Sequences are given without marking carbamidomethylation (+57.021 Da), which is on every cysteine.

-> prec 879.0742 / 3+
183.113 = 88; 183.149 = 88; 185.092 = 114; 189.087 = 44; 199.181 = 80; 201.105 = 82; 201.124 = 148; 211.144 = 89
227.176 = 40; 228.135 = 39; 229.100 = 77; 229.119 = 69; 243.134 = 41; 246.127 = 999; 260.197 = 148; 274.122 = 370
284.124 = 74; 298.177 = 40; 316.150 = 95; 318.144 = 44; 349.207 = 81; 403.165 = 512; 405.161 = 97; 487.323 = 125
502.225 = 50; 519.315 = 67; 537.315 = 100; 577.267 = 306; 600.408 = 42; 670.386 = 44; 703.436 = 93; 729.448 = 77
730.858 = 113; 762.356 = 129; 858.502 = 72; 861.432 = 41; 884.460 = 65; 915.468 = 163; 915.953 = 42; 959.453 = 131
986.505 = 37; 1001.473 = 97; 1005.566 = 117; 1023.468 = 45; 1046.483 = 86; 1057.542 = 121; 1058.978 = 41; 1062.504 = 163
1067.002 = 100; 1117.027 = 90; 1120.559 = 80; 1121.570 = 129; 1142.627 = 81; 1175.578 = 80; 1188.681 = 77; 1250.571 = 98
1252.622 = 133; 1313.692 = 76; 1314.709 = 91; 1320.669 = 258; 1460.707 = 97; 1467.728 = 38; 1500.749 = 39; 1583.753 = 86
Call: CIEVMGDGCLNNEHFEELGGILK selected as M+1
Estimated probability: 0.90
Chemical formula: C111H176N30O38S3
Calculated monoisotopic mass: 2633.1924 Da
Matched intensity: 38%
Backbone bonds with an ion: 11 of 22
Organism: Homo sapiens
Neutral mass: 2634.201 Da (M+1 peak)
Residues whose order the peaks leave open: C1-I2, G6-E13, G19-I21, L22-K23
Ion assignments: 246.127 (a2), 403.165 (b3), 274.122 (b2), 260.197 (y2), 487.323 (y5), 1005.566 (y9), 1067.002 (y19^2), 1001.473 (y18^2), 1142.627 (y10), 729.448 (y7), 858.502 (y8), 502.225 (b4), 600.408 (y6), 228.135 (internal LGG)

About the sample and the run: Biological source: Homo sapiens. The sample was digested using trypsin. The method of fragmentation was HCD.